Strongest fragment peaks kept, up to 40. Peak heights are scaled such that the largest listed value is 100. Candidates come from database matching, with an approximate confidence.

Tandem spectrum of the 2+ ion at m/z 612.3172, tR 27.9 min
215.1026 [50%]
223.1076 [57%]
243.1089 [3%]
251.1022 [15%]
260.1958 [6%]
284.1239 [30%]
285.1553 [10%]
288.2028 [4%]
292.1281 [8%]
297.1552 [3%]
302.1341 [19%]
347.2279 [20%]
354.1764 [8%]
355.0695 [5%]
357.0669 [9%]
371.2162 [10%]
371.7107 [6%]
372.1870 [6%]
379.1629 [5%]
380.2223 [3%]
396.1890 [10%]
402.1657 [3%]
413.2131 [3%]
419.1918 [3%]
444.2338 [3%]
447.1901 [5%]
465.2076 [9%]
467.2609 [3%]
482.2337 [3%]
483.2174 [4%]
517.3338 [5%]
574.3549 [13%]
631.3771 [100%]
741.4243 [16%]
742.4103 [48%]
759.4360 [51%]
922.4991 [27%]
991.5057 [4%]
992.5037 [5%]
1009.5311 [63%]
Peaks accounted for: 260.20 is y(2) | 347.23 is y(3) | 517.33 is y(4) | 574.35 is y(5) | 631.38 is y(6) | 759.44 is y(7) | 380.22 is y(7)^2 | 922.50 is y(8) | 1009.53 is y(9) | 215.10 is b(2) | 302.13 is b(3) | 741.42 is y(7)-H2O | 742.41 is y(7)-NH3 | 371.22 is y(7)-H2O^2 | 371.71 is y(7)-NH3^2 | 992.50 is y(9)-NH3 | 284.12 is b(3)-H2O | 447.19 is b(4)-H2O | 223.11 is SY-CO internal | 243.11 is QGG internal | 251.10 is SY internal | 285.16 is GGK(ac) internal | 292.13 is YQ internal | 372.19 is GGK(ac)S internal | 379.16 is SYQ internal | 413.21 is QGGK(ac) internal
Top hit: DVSYQGGK(ac)SIK - 99%
Monoisotopic mass: 1222.6194 Da | Error: +0.4 ppm | Explained intensity: 89% | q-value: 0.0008

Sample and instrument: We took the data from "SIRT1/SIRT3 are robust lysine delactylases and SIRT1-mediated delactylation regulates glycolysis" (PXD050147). The sample originates from Homo sapiens. Sample details: strain: HepG2; material: cells; health: hepatoblastoma; genotype: wild type; extract: lysine acetylation peptide enrichment (pan anti-Kac). Proteolysis was carried out with trypsin. The peptide ions were fragmented by HCD; the mass spectrometer was Q Exactive HF.